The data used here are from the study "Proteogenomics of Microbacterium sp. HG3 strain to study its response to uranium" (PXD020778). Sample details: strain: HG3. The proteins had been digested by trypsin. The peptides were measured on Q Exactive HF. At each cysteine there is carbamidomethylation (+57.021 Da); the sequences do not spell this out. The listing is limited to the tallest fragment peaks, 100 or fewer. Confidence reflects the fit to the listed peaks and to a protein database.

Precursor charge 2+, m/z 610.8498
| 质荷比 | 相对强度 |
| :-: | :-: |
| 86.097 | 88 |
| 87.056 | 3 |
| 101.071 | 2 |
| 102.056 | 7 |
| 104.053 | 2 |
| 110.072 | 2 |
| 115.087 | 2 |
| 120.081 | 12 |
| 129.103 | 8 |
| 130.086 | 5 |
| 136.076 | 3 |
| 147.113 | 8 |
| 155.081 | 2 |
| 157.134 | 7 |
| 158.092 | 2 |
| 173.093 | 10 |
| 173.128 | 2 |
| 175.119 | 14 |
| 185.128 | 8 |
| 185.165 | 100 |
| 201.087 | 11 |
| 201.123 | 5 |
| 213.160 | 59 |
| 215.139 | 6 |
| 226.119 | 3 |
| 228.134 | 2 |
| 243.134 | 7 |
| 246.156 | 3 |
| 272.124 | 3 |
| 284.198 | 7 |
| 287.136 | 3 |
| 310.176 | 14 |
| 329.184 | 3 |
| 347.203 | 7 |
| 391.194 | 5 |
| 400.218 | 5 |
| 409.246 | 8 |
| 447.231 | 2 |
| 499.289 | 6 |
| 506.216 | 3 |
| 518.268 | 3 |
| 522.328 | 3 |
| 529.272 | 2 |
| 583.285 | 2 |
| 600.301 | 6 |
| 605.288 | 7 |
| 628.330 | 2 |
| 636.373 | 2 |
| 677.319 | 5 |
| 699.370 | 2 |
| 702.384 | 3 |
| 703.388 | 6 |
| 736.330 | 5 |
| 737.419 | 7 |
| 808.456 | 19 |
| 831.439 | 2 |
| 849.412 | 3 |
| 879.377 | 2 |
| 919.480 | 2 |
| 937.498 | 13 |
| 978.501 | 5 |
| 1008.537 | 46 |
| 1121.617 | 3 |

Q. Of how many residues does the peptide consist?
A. Peptide length = 11 residues.

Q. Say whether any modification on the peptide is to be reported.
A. Nope.

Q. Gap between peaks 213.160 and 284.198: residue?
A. Observed 71.038, residue mass 71.037, matched to alanine (A).

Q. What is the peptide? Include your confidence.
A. VLAEATNLVYK (99%)

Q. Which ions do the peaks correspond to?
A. [(86.097, "imm. L/I"), (87.056, "imm. N"), (102.056, "imm. E"), (129.103, "y1-H2O"), (130.086, "y1-NH3"), (136.076, "imm. Y"), (147.113, "y1"), (155.081, "internal-AT-H2O"), (157.134, "internal-LA-CO"), (173.093, "internal-AT"), (185.128, "internal-LA"), (185.165, "a2"), (201.087, "internal-AE"), (213.160, "b2"), (228.134, "internal-NL"), (272.124, "internal-AEA"), (284.198, "b3"), (287.136, "internal-ATN"), (310.176, "y2"), (329.184, "internal-TNL"), (400.218, "internal-ATNL"), (409.246, "y3"), (522.328, "y4"), (636.373, "y5"), (699.370, "b7"), (737.419, "y6"), (808.456, "y7"), (919.480, "y8-H2O"), (937.498, "y8"), (1008.537, "y9"), (1121.617, "y10")]